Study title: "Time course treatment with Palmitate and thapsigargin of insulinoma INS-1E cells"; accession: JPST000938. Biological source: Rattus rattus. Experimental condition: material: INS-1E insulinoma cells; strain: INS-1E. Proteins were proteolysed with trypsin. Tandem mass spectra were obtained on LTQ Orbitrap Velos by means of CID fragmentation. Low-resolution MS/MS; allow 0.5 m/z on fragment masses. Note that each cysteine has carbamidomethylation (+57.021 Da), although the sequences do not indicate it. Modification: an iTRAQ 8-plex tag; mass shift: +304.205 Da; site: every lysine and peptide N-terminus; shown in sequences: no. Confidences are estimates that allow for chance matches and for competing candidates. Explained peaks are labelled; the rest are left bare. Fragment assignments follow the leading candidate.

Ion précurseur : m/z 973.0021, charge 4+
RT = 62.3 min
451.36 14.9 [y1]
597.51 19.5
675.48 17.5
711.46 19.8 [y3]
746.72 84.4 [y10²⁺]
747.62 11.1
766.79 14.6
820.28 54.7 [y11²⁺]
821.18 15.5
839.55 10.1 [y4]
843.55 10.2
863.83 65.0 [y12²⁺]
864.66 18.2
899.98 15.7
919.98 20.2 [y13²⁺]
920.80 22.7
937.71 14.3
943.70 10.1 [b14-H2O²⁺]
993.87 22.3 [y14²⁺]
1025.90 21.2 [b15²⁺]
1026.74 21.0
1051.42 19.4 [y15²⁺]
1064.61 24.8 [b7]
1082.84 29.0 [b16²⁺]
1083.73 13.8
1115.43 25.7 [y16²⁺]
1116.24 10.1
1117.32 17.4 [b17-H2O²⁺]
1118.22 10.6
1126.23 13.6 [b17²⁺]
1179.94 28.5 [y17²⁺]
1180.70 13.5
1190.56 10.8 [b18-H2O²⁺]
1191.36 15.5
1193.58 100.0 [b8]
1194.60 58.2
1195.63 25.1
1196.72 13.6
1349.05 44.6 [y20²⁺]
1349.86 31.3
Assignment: TLSCP[Oxidation]ANEPQIEQDFISFPSINLQQM[Oxidation]LK (prob. 0.65)
Observed mass: 3887.979 Da